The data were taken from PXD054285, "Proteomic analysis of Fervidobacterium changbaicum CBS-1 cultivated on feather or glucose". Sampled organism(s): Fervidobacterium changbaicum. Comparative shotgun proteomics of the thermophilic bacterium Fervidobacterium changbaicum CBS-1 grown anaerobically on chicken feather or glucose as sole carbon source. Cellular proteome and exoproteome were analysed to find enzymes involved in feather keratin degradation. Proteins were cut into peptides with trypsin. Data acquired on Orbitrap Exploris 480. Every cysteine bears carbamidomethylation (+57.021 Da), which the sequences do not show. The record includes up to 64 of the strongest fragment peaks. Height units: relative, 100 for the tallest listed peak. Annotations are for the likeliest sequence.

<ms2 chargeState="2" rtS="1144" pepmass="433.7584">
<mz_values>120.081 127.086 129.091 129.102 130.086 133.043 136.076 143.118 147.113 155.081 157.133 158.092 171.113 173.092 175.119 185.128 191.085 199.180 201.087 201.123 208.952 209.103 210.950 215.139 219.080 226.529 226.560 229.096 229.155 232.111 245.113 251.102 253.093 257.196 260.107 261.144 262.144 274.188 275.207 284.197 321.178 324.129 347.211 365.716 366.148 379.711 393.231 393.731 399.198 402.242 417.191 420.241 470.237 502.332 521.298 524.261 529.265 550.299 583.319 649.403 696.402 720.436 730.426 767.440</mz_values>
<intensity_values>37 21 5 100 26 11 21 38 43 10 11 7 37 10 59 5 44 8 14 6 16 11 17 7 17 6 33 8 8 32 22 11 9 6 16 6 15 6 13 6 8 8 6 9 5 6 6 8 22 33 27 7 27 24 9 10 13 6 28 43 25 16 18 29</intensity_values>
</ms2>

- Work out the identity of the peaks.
  129.102: y1-H2O | 130.086: y1-NH3 | 143.118: a2 | 147.113: y1 | 171.113: b2 | 245.113: y2-NH3 | 284.197: b3 | 324.129: int AHD | 399.198: y3 | 470.237: y4 | 583.319: y5 | 696.402: y6 | 767.440: y7

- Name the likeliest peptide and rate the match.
  VALIAHDK (99%)

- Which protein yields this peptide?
  Methylglyoxal synthase (mgsA, A0ABX5QU04), residues 6 to 13.

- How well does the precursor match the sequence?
  m/z calculated: 433.7584. Resulting error: +0.1 ppm.